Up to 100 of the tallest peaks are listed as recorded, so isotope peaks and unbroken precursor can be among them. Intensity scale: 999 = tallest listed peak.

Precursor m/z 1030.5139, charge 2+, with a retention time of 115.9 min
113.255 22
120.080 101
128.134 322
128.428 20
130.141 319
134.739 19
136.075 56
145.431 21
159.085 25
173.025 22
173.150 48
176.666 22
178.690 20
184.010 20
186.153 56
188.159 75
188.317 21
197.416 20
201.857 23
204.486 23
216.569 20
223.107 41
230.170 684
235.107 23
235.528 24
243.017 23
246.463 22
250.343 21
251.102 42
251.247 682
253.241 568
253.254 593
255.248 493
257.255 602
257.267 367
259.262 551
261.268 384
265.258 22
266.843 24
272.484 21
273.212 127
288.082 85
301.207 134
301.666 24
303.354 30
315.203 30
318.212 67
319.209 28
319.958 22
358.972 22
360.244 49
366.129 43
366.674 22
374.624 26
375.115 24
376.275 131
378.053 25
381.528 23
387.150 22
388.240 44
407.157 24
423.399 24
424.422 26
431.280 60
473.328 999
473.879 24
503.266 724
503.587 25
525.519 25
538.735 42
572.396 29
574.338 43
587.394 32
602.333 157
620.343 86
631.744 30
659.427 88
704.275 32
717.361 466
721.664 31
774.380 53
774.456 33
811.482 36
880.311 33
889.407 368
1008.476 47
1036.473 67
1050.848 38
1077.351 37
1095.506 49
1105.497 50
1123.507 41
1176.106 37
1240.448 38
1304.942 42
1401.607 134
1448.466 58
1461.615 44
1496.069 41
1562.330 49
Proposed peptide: [TMT6plex]-ASDVN[Deamidated]GDFSYDSVPK[TMT6plex] (0.99)
PTMs: a TMT 6/10/11-plex tag on the N-terminus, deamidation on N5 and a TMT 6/10/11-plex tag on K15 | Theoretical neutral mass: 2059.0152 Da | Error: -0.9 ppm | Bond coverage: 14 of 14 | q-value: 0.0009 | Observed mass: 2059.013 Da | Order not shown by the fragments: none
Peak annotations: y2+ (473.33) | b3+ (503.27) | intact tag (230.17) | b5+ (717.36) | b7+ (889.41) | reporter ion (128.13) | reporter ion (130.14) | b4+ (602.33) | b1+ (301.21) | b11+ (1401.61) | y1+ (376.28) | a1+ (273.21) | immonium F (120.08) | y4+ (659.43) | internal-N[Deamidated]GD (288.08) | b8+ (1036.47) | immonium Y (136.08) | b6+ (774.38) | b9-H2O+ (1105.50) | a2+ (360.24) | a8+ (1008.48) | b2+ (388.24) | internal-SYD (366.13) | a4+ (574.34) | b9+ (1123.51) | y5+ (774.46) | y3+ (572.40) | internal-GDFS (407.16) | internal-DVN[Deamidated]G (387.15)

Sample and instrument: Organism of origin: Mytilus galloprovincialis. Sample details: material: oocytes; multiplexed conditions: seawater control, DMSO 1.5 M, ethylene glycol 1.5 M, each cryoprotectant with flash freezing or monitored slow freezing; fraction: 3. The protease here was trypsin. Analysis was carried out on LTQ Orbitrap Elite.